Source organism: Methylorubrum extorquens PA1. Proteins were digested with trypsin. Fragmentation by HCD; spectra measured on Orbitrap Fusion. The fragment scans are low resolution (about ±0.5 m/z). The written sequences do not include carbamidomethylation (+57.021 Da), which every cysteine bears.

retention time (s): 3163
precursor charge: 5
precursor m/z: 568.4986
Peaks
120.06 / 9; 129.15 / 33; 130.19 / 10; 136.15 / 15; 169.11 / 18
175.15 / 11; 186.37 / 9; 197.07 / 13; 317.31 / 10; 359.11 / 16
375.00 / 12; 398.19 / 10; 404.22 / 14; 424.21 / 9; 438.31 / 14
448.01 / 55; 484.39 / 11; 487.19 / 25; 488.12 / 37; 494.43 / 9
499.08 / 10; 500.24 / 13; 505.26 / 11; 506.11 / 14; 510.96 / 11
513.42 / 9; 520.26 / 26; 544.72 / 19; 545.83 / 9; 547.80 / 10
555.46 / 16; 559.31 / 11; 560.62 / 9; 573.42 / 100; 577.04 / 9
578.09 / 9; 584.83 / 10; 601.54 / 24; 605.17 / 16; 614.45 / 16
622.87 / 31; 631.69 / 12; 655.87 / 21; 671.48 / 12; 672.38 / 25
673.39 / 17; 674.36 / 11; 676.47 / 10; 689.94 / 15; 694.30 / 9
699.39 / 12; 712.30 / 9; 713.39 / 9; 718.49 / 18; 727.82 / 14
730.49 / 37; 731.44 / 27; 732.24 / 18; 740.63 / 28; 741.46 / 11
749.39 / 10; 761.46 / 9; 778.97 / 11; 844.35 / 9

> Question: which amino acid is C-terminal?
Arginine (R).

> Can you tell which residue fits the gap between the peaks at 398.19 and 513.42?
That is a gap of 115.23, so it matches aspartate (D) (residue mass 115.03).

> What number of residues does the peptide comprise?
The peptide is 26 residues long.

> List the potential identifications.
GVKIDYINPHATSTPVGDDKEIEAIR
Confidence: 0.99

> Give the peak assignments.
- 129.15: a2
- 136.15: imm(Y)
- 175.15: y1
- 359.11: y3
- 398.19: b4
- 488.12: y4
- 513.42: b5
- 573.42: y10^2+
- 601.54: y5
- 622.87: b18^3+ or y11^2+
- 676.47: b6
- 730.49: y6
- 749.39: b14^2+

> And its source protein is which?
3-oxoacyl-[acyl-carrier-protein] synthase 1 (BK022_06490, A0A1S1P8F4), residues 288 to 313; the same sequence is also encoded elsewhere (other genes: 1).